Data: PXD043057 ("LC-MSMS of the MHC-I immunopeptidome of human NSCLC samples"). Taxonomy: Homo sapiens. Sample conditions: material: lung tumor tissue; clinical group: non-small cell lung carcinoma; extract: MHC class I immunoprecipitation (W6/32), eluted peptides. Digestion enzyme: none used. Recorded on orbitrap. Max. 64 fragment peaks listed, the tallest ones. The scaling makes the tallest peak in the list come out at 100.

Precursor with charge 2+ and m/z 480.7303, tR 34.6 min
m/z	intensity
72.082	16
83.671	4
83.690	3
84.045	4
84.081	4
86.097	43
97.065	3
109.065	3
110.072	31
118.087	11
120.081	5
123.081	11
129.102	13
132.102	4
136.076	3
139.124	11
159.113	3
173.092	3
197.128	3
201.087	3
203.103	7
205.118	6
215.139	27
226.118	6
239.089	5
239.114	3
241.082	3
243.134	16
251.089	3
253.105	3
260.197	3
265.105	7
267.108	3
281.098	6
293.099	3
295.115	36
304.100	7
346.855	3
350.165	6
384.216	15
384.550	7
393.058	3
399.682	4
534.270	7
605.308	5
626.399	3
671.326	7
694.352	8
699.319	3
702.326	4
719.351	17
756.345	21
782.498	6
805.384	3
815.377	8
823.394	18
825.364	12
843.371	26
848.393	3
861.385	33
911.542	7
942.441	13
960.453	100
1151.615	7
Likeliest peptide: HEREFGSV
Assignment confidence: near certain, 98%
Mods: none; Elemental formula: C41H61N13O14; Calculated mass: 959.4461 Da; Precursor error: -0.0 ppm; Matched intensity: 43%; Bonds covered: 5 of 7; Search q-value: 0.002; Precursor neutral mass: 959.446 Da
Ions assigned: 960.453 = prec, 110.072 = immonium H, 843.371 = b7, 756.345 = b6, 823.394 = y7, 72.082 = immonium V, 825.364 = b7-H2O, 118.087 = y1, 815.377 = a7, 694.352 = y6, 671.326 = a5, 350.165 = b5++, 205.118 = y2, 120.081 = immonium F, 84.045 = immonium E-H2O, 699.319 = b5, 239.114 = a2, 267.108 = b2, 805.384 = y7-H2O